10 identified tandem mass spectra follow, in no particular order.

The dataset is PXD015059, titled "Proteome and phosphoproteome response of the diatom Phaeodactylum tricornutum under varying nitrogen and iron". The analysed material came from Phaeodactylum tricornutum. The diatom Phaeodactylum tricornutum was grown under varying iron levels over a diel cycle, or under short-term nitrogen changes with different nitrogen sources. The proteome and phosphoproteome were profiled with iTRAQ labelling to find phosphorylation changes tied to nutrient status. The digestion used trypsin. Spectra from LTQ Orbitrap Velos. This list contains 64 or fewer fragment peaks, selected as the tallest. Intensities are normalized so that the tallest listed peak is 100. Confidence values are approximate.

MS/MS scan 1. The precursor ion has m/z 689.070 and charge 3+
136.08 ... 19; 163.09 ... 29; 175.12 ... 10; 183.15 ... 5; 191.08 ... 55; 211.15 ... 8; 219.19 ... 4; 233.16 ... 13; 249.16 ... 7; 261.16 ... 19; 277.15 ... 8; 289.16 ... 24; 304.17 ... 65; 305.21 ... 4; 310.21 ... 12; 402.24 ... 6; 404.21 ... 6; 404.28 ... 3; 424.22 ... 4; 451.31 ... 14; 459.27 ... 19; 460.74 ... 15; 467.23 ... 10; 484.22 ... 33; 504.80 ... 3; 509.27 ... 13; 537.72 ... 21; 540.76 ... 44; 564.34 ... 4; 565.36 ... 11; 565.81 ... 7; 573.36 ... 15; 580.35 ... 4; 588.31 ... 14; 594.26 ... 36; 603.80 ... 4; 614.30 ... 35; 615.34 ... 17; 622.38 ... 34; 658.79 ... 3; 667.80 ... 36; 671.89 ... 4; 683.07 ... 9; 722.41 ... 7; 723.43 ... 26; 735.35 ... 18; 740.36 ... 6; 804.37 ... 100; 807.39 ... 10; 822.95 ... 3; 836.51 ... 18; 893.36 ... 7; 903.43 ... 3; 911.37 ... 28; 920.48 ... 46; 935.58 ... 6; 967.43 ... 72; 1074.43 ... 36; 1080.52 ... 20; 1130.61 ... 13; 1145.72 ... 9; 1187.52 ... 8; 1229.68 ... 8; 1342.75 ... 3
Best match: [iTRAQ8plex]-VC[Carbamidomethyl]ENIPIVLTGNK[iTRAQ8plex] (confidence 99%)
Modified residues: an iTRAQ 8-plex tag on the N-terminus, carbamidomethylation on C2 and an iTRAQ 8-plex tag on K13 | Molecular formula: C77[13C]14H157N23[15N]2O26S | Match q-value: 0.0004
What each peak is:
- y1, 451.31
- y2, 565.36
- y3, 622.38
- y4, 723.43
- y5, 836.51
- y6, 935.58
- y8, 1145.72
- y8^2, 573.36
- b1, 404.28
- b4, 807.39
- b5, 920.48
- b7, 1130.61
- b8, 1229.68
- b9, 1342.75
- y12-NH3^2, 822.95
- precursor-H2O^3, 683.07
- cleaved tag, 305.21

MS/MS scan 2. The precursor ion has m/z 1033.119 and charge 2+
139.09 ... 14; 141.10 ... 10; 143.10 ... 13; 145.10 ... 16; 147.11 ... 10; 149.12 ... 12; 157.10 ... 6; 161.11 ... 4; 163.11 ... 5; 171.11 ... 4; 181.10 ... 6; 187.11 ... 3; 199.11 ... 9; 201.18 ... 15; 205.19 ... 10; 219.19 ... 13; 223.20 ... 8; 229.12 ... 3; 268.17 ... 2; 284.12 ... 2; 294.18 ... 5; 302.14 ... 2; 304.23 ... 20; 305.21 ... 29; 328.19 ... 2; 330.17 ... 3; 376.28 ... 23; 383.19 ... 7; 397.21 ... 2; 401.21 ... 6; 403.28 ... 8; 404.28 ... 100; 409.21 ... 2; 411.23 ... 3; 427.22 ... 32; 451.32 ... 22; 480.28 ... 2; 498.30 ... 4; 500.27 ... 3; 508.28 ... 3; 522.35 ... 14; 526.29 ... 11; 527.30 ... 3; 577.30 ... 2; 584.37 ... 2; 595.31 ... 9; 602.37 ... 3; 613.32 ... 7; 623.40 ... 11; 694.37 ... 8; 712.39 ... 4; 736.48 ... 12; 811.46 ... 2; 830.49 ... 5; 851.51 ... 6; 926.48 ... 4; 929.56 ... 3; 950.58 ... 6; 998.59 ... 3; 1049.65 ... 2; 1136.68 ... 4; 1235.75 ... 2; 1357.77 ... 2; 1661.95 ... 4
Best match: [iTRAQ8plex]-VPTIDVSVVDLTAK[iTRAQ8plex] (confidence 99%)
Modified residues: an iTRAQ 8-plex tag on the N-terminus and an iTRAQ 8-plex tag on K14 | Molecular formula: C79[13C]14H161N21[15N]2O28 | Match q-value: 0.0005
What each peak is:
- y1, 451.32
- y2, 522.35
- y3, 623.40
- y4, 736.48
- y5, 851.51
- y6, 950.58
- y7, 1049.65
- y8, 1136.68
- y9, 1235.75
- y13, 1661.95
- b1, 404.28
- b3, 602.37
- b5, 830.49
- b6, 929.56
- b3-H2O, 584.37
- b7-H2O, 998.59
- a1, 376.28
- internal-DVS-H2O, 284.12
- internal-DVS, 302.14
- internal-IDV, 328.19
- internal-TID, 330.17
- internal-PTID, 427.22
- internal-PTIDVS, 613.32
- cleaved tag, 305.21

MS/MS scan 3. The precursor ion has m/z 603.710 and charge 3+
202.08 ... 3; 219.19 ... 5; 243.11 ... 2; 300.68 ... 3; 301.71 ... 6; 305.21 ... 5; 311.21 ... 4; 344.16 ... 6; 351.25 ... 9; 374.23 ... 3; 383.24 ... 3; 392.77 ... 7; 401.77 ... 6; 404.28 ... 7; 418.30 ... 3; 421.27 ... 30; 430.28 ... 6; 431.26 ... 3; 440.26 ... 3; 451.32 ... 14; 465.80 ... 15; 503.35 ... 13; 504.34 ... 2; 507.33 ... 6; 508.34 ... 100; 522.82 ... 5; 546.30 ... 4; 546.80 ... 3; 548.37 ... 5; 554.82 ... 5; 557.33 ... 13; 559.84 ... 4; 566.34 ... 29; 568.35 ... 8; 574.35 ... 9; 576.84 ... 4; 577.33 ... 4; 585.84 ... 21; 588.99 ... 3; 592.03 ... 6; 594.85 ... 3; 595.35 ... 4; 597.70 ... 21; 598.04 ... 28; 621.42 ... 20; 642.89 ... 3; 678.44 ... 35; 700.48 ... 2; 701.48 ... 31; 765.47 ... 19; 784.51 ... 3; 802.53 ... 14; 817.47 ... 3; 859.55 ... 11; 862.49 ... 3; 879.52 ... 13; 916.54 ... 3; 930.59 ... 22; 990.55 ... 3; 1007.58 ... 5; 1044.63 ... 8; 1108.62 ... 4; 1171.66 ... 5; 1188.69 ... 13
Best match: [iTRAQ8plex]-VVVVTGANSGLGK[iTRAQ8plex] (confidence 99%)
Modified residues: an iTRAQ 8-plex tag on the N-terminus and an iTRAQ 8-plex tag on K13 | Molecular formula: C66[13C]14H141N21[15N]2O23 | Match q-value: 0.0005
What each peak is:
- y1, 451.32
- y2, 508.34
- y3, 621.42
- y3^2, 311.21
- y4, 678.44
- y5, 765.47
- y5^2, 383.24
- y6, 879.52
- y6^2, 440.26
- y8, 1007.58
- y9, 1108.62
- y9^2, 554.82
- b1, 404.28
- b2, 503.35
- b4, 701.48
- b5, 802.53
- b6, 859.55
- b7, 930.59
- b8, 1044.63
- b10, 1188.69
- y5-H2O^2, 374.23
- y6-NH3, 862.49
- y6-H2O^2, 431.26
- y8-NH3, 990.55
- y9-NH3^2, 546.30
- y10-H2O^2, 595.35
- b5-H2O, 784.51
- b10-NH3, 1171.66
- precursor-H2O^3, 597.70
- internal-NS, 202.08
- internal-GAN, 243.11
- internal-TGAN, 344.16
- cleaved tag, 305.21
- precursor-H2O^3 iso1, 598.04

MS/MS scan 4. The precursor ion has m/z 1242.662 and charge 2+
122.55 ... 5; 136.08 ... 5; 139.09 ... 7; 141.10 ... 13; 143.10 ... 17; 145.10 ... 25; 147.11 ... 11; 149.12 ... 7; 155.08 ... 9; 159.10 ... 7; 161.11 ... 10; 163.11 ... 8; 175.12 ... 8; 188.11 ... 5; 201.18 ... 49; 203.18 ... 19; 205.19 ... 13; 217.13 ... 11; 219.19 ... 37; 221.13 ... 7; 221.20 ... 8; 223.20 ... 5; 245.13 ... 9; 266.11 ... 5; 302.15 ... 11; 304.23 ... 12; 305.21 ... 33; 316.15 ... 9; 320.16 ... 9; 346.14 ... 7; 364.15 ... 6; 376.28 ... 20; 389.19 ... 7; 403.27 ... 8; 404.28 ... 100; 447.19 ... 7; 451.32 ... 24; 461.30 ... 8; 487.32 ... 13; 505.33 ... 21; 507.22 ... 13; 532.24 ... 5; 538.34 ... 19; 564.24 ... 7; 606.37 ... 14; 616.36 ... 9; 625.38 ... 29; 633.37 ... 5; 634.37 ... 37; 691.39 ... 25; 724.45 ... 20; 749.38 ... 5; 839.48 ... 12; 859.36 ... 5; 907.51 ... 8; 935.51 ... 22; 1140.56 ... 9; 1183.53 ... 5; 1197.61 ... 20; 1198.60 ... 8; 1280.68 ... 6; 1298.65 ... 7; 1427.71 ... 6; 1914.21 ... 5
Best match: [iTRAQ8plex]-VTEGPFFDTFTVDVSSK[iTRAQ8plex] (confidence 99%)
Modified residues: an iTRAQ 8-plex tag on the N-terminus and an iTRAQ 8-plex tag on K17 | Molecular formula: C100[13C]14H174N24[15N]2O35 | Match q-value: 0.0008
What each peak is:
- y1, 451.32
- y2, 538.34
- y3, 625.38
- y4, 724.45
- y5, 839.48
- b1, 404.28
- b2, 505.33
- b3, 634.37
- b4, 691.39
- b6, 935.51
- b8, 1197.61
- b9, 1298.65
- b2-H2O, 487.32
- b3-H2O, 616.36
- b10-H2O, 1427.71
- a1, 376.28
- a3, 606.37
- a6, 907.51
- internal-GP, 155.08
- internal-PF-CO, 217.13
- internal-PF, 245.13
- internal-TVD, 316.15
- internal-PFFD, 507.22
- cleaved tag, 305.21

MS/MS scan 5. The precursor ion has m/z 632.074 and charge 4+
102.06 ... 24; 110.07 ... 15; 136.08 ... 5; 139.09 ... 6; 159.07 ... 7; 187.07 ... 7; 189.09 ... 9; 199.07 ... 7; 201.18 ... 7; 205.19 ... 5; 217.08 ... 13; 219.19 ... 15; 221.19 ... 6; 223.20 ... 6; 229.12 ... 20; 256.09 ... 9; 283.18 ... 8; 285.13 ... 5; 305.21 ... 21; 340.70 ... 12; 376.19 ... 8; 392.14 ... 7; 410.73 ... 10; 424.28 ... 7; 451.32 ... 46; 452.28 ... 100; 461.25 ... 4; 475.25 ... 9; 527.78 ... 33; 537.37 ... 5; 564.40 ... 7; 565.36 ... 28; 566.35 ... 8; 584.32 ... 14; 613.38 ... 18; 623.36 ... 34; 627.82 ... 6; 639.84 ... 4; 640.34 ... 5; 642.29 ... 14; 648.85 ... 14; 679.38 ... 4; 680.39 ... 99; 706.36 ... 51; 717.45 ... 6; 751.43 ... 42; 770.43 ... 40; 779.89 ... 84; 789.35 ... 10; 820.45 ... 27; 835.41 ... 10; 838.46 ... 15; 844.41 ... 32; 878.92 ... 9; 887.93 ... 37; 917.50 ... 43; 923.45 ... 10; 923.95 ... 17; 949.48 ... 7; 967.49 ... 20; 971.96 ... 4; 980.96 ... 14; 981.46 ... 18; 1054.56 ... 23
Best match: [iTRAQ8plex]-FLDASEFDEIHFFGDK[iTRAQ8plex] (confidence 99%)
Modified residues: an iTRAQ 8-plex tag on the N-terminus and an iTRAQ 8-plex tag on K16 | Molecular formula: C104[13C]14H169N25[15N]2O34 | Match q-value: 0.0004
What each peak is:
- y1, 451.32
- y2, 566.35
- y3, 623.36
- y4, 770.43
- y5, 917.50
- y6, 1054.56
- y6^2, 527.78
- y7^2, 584.32
- y8^2, 648.85
- y9^2, 706.36
- y10^2, 779.89
- y11^2, 844.41
- y12^2, 887.93
- y13^2, 923.45
- y14^2, 980.96
- b1, 452.28
- b2, 565.36
- b3, 680.39
- b4, 751.43
- b5, 838.46
- b6, 967.49
- y8-H2O^2, 639.84
- y11-H2O^2, 835.41
- y12-H2O^2, 878.92
- y14-H2O^2, 971.96
- b5-H2O, 820.45
- b6-H2O, 949.48
- a1, 424.28
- a2, 537.37
- precursor-NH3^4, 627.82
- internal-AS, 159.07
- internal-DA, 187.07
- internal-SE-CO, 189.09
- internal-SE-H2O, 199.07
- internal-SE, 217.08
- internal-LD, 229.12
- internal-HF, 285.13
- internal-EFD, 392.14
- immonium E, 102.06
- immonium H, 110.07
- cleaved tag, 305.21
- y8-H2O^2 iso1, 640.34
- y13^2 iso1, 923.95
- y14^2 iso1, 981.46

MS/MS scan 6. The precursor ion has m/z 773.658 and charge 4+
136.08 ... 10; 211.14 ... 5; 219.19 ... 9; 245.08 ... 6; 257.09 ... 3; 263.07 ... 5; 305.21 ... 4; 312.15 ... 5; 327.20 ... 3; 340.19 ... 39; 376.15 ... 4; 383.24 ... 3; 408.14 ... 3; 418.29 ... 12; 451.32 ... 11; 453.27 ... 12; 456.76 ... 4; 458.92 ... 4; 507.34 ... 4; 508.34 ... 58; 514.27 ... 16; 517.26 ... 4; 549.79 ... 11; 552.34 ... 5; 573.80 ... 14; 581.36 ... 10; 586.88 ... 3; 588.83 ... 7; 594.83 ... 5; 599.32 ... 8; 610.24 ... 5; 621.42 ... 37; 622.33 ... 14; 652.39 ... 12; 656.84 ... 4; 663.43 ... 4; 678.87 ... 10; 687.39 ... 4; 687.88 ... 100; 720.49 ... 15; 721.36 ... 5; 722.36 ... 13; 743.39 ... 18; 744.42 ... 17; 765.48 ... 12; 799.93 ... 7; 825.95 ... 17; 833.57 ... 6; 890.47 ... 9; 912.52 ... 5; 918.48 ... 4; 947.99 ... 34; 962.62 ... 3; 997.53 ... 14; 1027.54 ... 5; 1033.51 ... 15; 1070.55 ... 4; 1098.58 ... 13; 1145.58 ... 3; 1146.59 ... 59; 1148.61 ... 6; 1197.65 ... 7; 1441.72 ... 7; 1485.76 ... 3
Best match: [iTRAQ8plex]-IYALM[Oxidation]DAVDEYIPTPERDVEK[iTRAQ8plex] (confidence 99%)
Modified residues: an iTRAQ 8-plex tag on the N-terminus, oxidation on M5 and an iTRAQ 8-plex tag on K21 | Molecular formula: C124[13C]14H219N31[15N]2O44S | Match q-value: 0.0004
What each peak is:
- y1, 451.32
- y7^2, 588.83
- y9^2, 687.88
- y9^3, 458.92
- y10^2, 744.42
- y11^2, 825.95
- y12^2, 890.47
- y13^2, 947.99
- y14^2, 997.53
- b1, 418.29
- b2, 581.36
- b3, 652.39
- b4, 765.48
- b5, 912.52
- b6, 1027.54
- b7, 1098.58
- b8, 1197.65
- b10, 1441.72
- y9-H2O^2, 678.87
- internal-IP, 211.14
- internal-DE, 245.08
- internal-M[Oxidation]D, 263.07
- internal-LM[Oxidation]D, 376.15
- internal-DEY, 408.14
- immonium Y, 136.08
- cleaved tag, 305.21

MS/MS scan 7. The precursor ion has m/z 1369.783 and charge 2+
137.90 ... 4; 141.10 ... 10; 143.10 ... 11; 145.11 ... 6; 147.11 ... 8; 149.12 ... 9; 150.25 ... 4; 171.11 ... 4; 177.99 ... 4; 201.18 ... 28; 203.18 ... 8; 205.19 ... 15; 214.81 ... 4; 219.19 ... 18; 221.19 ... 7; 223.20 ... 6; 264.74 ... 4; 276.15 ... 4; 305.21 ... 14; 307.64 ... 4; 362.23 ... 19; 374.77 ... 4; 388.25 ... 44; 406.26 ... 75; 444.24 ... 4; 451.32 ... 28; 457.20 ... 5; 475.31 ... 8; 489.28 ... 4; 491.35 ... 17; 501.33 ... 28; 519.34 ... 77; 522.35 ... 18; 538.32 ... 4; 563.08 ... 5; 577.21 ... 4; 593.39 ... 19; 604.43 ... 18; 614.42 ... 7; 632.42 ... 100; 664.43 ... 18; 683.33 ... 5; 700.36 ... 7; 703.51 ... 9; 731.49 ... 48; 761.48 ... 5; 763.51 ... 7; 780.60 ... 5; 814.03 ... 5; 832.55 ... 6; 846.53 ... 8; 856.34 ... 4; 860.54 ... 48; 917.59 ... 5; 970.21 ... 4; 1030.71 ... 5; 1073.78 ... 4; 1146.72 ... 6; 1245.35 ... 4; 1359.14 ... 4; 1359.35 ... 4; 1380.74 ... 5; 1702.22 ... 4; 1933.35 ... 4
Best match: [iTRAQ8plex]-TILVEPTSGNTGIGLAM[Oxidation]VAAAK[iTRAQ8plex] (confidence 90%)
Modified residues: an iTRAQ 8-plex tag on the N-terminus, oxidation on M17 and an iTRAQ 8-plex tag on K22 | Molecular formula: C106[13C]14H208N30[15N]2O37S | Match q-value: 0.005
What each peak is:
- y1, 451.32
- y2, 522.35
- y3, 593.39
- y4, 664.43
- b1, 406.26
- b2, 519.34
- b3, 632.42
- b4, 731.49
- b5, 860.54
- y6-CH4SO, 846.53
- b2-H2O, 501.33
- b3-H2O, 614.42
- a2, 491.35
- a3, 604.43
- internal-GI, 171.11
- cleaved tag, 305.21

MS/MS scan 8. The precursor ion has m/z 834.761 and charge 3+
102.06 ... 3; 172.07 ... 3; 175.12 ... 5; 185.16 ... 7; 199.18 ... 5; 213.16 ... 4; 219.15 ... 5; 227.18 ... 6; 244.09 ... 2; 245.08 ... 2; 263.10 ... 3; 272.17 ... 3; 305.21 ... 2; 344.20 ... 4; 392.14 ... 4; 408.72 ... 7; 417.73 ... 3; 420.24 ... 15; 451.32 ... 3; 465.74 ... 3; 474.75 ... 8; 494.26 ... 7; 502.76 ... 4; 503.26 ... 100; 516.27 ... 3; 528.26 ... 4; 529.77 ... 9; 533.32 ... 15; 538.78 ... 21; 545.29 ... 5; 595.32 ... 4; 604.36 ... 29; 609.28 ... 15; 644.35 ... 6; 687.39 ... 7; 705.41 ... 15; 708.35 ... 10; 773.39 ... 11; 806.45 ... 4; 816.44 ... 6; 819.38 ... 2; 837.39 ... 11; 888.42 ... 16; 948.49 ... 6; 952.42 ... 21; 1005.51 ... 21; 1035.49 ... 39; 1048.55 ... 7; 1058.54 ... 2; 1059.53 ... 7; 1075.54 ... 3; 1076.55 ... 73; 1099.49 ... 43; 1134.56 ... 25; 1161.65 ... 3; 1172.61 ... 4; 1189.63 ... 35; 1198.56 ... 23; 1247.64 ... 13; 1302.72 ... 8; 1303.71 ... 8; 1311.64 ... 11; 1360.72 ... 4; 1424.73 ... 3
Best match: [iTRAQ8plex]-DLATENGALLVFDEVMTGFR (confidence 99%)
Modified residues: an iTRAQ 8-plex tag on the N-terminus | Molecular formula: C104[13C]7H176N27[15N]O35S | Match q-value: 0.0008
What each peak is:
- y1, 175.12
- b1, 420.24
- b2, 533.32
- b3, 604.36
- b4, 705.41
- b6, 948.49
- b7, 1005.51
- b8, 1076.55
- b9, 1189.63
- b10, 1302.72
- b4-H2O, 687.39
- b5-H2O, 816.44
- b8-H2O, 1058.54
- b8-NH3, 1059.53
- b9-NH3, 1172.61
- a8, 1048.55
- internal-FDE, 392.14
- immonium E, 102.06
- cleaved tag, 305.21
- b10 iso1, 1303.71

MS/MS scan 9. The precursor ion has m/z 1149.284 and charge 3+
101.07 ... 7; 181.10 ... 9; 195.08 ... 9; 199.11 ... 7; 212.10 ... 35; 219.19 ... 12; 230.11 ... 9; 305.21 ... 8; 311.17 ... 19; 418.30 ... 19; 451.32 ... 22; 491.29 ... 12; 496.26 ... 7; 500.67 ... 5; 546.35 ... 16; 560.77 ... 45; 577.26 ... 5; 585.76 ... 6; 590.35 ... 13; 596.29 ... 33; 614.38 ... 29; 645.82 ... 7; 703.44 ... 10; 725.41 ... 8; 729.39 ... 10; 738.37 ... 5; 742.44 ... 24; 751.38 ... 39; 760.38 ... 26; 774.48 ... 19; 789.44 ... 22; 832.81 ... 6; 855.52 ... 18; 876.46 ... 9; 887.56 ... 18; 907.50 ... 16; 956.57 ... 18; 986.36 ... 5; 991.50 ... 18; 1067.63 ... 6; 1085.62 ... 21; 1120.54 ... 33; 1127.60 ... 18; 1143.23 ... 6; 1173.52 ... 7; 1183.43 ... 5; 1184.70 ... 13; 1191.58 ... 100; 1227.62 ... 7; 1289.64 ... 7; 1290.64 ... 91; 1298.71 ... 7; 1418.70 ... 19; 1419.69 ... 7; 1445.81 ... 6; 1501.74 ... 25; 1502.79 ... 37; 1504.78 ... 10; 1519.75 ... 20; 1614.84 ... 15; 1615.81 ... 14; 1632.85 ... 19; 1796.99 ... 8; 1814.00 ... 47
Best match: [iTRAQ8plex]-LQNESDEAVQTIPTIGFNVETLQYK[iTRAQ8plex] (confidence 99%)
Modified residues: an iTRAQ 8-plex tag on the N-terminus and an iTRAQ 8-plex tag on K25 | Molecular formula: C139[13C]14H245N37[15N]2O50 | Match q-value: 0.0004
What each peak is:
- y1, 451.32
- y2, 614.38
- y3, 742.44
- y4, 855.52
- y5, 956.57
- y6, 1085.62
- y7, 1184.70
- y8, 1298.71
- y9, 1445.81
- y10, 1502.79
- y13, 1814.00
- y13^2, 907.50
- b1, 418.30
- b2, 546.35
- b4, 789.44
- b5, 876.46
- b6, 991.50
- b7, 1120.54
- b8, 1191.58
- b9, 1290.64
- b10, 1418.70
- b11, 1519.75
- b12, 1632.85
- y3-NH3, 725.41
- y13-NH3, 1796.99
- b11-H2O, 1501.74
- b12-H2O, 1614.84
- b12-NH3, 1615.81
- internal-PT-H2O, 181.10
- internal-PT, 199.11
- internal-QT-H2O, 212.10
- internal-QT, 230.11
- immonium Q, 101.07
- cleaved tag, 305.21

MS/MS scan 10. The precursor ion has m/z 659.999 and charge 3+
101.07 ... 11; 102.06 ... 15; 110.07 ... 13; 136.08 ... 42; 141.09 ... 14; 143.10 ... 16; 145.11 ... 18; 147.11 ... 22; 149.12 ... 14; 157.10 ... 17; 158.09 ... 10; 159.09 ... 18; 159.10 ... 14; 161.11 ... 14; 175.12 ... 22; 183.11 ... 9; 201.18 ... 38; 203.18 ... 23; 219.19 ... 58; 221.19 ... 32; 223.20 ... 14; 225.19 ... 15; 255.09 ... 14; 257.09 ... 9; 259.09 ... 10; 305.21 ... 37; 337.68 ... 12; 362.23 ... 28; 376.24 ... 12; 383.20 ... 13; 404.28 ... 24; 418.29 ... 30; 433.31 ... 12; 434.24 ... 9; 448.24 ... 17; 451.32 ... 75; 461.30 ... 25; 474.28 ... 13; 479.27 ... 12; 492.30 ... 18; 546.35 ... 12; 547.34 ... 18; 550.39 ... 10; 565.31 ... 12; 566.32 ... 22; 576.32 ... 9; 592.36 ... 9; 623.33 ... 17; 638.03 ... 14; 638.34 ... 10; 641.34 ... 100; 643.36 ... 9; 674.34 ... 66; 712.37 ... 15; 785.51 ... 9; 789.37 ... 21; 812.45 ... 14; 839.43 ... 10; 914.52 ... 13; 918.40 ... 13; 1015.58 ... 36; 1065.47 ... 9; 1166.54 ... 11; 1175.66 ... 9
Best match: [iTRAQ8plex]-GFGFVTFEDPEVSSR (confidence 99%)
Modified residues: an iTRAQ 8-plex tag on the N-terminus | Molecular formula: C83[13C]7H132N21[15N]O28 | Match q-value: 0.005
What each peak is:
- y1, 175.12
- y4, 448.24
- y6, 674.34
- y6^2, 337.68
- y7, 789.37
- y8, 918.40
- y9, 1065.47
- y10, 1166.54
- b1, 362.23
- b3, 566.32
- b5, 812.45
- y1-NH3, 158.09
- immonium E, 102.06